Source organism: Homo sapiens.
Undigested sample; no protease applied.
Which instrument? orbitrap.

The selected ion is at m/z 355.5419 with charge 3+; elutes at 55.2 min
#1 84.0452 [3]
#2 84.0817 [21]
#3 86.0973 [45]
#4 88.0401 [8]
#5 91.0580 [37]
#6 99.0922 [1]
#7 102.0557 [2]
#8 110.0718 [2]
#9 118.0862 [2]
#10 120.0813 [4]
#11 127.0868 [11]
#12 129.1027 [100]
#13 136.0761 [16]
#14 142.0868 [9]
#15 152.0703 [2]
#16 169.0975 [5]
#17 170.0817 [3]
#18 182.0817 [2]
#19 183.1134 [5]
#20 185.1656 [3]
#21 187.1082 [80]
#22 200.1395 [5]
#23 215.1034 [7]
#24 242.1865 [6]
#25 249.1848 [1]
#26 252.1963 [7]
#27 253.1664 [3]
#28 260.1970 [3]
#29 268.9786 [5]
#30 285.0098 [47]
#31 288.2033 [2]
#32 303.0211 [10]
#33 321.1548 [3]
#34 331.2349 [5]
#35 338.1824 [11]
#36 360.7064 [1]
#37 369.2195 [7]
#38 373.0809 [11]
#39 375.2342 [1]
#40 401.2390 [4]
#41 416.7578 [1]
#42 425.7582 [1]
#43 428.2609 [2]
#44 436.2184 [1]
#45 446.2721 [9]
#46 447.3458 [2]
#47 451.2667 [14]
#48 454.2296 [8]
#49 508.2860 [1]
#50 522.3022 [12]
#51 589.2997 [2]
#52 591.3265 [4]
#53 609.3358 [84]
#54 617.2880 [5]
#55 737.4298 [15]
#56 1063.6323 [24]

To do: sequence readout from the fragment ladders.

The precursor is at m/z 355.5419, its charge is 3+, and its neutral mass is 1063.604 Da.

y ions read from the C-terminal end; the starting point is water plus a proton (19.018):
y1 182.0817: +163.0639 = Y
y2 338.1824: +156.1007 = R
y3 451.2667: +113.0843 = L/I
y4 522.3022: +71.0355 = A
y5 609.3358: +87.0336 = S
y6 737.4298: +128.0940 = K
Subtract the last y ion from the whole peptide (MH+): 327.18 = a stretch of undetermined residues

These steps get as far as <327.18>KSALRY, leaving the gaps open. Read L as L or I.

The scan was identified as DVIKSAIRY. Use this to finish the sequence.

Gap 327.18 -> DVI (327.179)
Calculated mass 1063.603 Da; observed 1063.604 Da.

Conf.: very high
Fragment matches: 84.0817 -> K-NH3 immonium; 86.0973 -> L/I immonium; 88.0401 -> a1; 136.0761 -> Y immonium; 182.0817 -> y1; 187.1082 -> a2; 215.1034 -> b2; 242.1865 -> int IK; 321.1548 -> y2-NH3; 338.1824 -> y2; 360.7064 -> y6-NH3++; 369.2195 -> y6++; 416.7578 -> y7-H2O++; 425.7582 -> y7++; 428.2609 -> int SAIR; 451.2667 -> y3; 522.3022 -> y4; 591.3265 -> y5-H2O; 609.3358 -> y5; 737.4298 -> y6